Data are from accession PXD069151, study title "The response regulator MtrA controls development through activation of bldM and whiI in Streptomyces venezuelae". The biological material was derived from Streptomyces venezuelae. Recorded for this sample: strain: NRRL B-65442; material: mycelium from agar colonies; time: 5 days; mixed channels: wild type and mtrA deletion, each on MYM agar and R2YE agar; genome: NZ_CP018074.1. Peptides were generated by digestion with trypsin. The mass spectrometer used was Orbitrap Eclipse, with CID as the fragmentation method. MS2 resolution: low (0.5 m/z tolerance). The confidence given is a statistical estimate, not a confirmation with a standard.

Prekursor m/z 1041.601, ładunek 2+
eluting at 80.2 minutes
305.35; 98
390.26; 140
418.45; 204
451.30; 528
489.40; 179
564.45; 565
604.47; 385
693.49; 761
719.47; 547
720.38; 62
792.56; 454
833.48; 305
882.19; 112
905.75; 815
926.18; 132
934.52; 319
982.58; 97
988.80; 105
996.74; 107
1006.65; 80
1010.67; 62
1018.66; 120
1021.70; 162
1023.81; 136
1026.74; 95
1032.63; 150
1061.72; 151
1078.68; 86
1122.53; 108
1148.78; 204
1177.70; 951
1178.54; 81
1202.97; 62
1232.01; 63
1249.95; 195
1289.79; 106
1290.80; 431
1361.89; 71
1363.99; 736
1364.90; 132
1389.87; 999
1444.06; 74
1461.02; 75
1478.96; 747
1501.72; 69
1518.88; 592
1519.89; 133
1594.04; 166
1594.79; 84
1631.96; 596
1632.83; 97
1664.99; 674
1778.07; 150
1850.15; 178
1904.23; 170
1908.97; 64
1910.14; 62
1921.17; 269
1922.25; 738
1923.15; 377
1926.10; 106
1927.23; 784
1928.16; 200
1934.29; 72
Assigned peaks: {"a1": 390.26, "b1": 418.45, "y1": 451.30, "b2": 489.40, "y2": 564.45, "b3": 604.47, "y3": 693.49, "b4": 719.47, "b4 isotope": 720.38, "y4": 792.56, "b5": 833.48, "y5": 905.75, "b6": 934.52, "b7": 1021.70, "precursor-18^2+": 1032.63, "y7": 1061.72, "b8": 1078.68, "y8": 1148.78, "b9": 1177.70, "b9 isotope": 1178.54, "y9-18": 1232.01, "y9": 1249.95, "b10": 1290.80, "a11": 1361.89, "y10": 1363.99, "y10 isotope": 1364.90, "b11": 1389.87, "y11-18": 1461.02, "y11": 1478.96, "b12-17": 1501.72, "b12": 1518.88, "b12 isotope": 1519.89, "y12": 1594.04, "b13": 1631.96, "b13 isotope": 1632.83, "y13": 1664.99}
Sequence: (+304.21)-IADDNTSGVLVELK(+304.21) - 0.85 or (+304.21)-IADDNTSGVIVELK(+304.21) - 0.15
Mass alone cannot separate the I and L versions.
Modifications: a TMTpro tag on the N-terminus and a TMTpro tag on K14
Theoretical neutral mass: 2081.1865 Da
Share of listed intensity explained: 73%
Species: Streptomyces venezuelae
Measured neutral mass: 2081.187 Da
Termini: one end was not made by the enzyme